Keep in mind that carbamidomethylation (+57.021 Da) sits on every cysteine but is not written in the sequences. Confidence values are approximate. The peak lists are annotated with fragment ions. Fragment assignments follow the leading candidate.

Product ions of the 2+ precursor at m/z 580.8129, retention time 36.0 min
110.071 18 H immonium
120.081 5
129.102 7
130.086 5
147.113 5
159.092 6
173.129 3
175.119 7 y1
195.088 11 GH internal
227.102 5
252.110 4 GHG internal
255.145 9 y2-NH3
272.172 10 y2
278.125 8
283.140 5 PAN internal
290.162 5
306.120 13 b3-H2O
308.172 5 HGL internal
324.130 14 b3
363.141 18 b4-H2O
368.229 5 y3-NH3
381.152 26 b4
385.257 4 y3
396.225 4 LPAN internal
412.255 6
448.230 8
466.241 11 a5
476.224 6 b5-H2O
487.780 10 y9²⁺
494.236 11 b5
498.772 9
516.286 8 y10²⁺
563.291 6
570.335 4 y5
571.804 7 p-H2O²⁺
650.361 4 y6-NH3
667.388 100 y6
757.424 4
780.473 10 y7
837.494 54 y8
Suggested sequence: EGHGLPANLPR
Estimated probability: 99%
Modified residues: none | Matched intensity: 82% | Bond coverage: 9 of 10 | Measured neutral mass: 1159.611 Da | Residues whose order the peaks leave open: A7-N8

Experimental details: Sample source (organism): Homo sapiens. Sample conditions: clinical group: histologically normal; time: adult; material: urinary bladder; extract: basic reversed-phase peptide fractionation; method: basic reversed-phase fractionation, LTQ Orbitrap Elite; fraction: 08. Fragmentation: HCD.